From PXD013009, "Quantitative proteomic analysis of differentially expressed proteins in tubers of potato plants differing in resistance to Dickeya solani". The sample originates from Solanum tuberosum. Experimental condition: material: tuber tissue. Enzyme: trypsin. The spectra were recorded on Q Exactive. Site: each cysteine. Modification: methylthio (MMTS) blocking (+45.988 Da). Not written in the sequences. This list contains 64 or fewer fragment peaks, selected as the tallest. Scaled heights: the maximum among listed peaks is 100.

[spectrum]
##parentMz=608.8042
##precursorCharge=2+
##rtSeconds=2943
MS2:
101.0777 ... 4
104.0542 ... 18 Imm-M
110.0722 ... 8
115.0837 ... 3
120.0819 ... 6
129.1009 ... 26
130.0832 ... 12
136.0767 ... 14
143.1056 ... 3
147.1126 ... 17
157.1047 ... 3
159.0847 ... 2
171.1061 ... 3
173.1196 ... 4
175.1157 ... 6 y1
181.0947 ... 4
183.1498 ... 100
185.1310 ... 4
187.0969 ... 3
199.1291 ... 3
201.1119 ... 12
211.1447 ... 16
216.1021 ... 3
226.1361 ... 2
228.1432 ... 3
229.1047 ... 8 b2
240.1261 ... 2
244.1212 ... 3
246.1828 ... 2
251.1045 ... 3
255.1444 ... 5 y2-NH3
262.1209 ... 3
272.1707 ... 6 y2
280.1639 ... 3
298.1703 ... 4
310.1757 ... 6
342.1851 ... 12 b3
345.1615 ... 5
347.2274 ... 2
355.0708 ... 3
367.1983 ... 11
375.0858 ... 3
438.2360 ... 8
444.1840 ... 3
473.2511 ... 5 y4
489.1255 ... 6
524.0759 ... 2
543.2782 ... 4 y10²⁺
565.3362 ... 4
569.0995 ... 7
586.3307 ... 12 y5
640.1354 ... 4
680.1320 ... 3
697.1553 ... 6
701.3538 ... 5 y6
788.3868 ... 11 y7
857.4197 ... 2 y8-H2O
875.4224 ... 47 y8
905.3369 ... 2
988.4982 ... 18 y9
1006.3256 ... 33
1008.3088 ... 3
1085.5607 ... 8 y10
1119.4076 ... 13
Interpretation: MPISSDLSNPR
Confidence in the match: firm, 99%
Theoretical neutral mass: 1215.5918 Da
Bond coverage: 9 of 10
Observed mass: 1215.594 Da